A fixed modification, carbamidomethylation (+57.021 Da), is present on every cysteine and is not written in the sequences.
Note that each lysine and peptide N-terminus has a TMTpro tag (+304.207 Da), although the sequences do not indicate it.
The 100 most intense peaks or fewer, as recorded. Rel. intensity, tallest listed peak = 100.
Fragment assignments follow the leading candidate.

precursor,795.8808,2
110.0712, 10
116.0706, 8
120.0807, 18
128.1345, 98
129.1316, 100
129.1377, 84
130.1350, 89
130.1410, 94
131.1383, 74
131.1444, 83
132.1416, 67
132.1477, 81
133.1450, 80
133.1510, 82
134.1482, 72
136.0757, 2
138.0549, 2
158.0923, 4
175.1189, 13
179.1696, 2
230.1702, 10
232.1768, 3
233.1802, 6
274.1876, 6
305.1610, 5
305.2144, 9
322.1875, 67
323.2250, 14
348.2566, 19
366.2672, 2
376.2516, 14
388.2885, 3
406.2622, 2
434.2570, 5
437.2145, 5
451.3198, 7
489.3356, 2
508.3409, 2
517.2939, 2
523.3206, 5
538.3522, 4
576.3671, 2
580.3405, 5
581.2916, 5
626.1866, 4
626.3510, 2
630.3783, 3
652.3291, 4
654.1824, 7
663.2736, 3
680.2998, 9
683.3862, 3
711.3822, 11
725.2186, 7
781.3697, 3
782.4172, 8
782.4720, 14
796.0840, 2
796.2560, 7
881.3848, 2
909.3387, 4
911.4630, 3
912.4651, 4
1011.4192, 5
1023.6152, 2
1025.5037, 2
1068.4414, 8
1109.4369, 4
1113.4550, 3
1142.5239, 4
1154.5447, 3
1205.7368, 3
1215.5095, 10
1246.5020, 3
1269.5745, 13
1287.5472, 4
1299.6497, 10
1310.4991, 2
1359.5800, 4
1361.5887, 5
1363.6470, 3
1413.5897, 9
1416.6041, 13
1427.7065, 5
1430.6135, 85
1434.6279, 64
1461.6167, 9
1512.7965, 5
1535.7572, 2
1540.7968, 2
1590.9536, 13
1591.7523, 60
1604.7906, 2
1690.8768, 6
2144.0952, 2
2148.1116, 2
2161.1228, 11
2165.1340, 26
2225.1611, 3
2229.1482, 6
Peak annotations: y1 +R (175.1189), y2 +F (322.1875), y3 +D (437.2145), y5 +NE (680.2998), y8 +MAE (1011.4192), y9 +G (1068.4414), y10 +F (1215.5095), b1 +A (376.2516), b2 +F (523.3206), b3 +G (580.3405), b4 +M (711.3822), b5 +A (782.4172), b6 +E (911.4630), b7 +N (1025.5037), b8 +E (1154.5447), b9 +D (1269.5745), y1-NH3 (158.0923), y2-NH3 (305.1610), y5-NH3 (663.2736), a1 (348.2566), a4 (683.3862), immonium F (120.0807), intact tag (305.2144), reporter (128.1345), reporter (129.1316), reporter (129.1377), reporter (130.1350), reporter (130.1410), reporter (131.1383), reporter (131.1444), reporter (132.1416), reporter (132.1477), reporter (133.1450), reporter (133.1510), reporter (134.1482)
Possible sequences:
* AFGMAENEDFR: 0.99
Cleavages seen: 10 of 10
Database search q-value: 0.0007
Organism: Rattus norvegicus
Cleavage: one end was not made by the enzyme
Residues whose order the peaks leave open: none

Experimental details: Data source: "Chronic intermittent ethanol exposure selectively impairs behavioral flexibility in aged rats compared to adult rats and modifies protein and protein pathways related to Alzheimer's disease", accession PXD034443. Sample organism: Rattus norvegicus. The sample: material: hippocampus; time: aged (70 weeks old at start); tmt mix: ethanol gavage and water gavage rats; fraction: 19. Protease: trypsin. Acquisition was done on Q Exactive HF.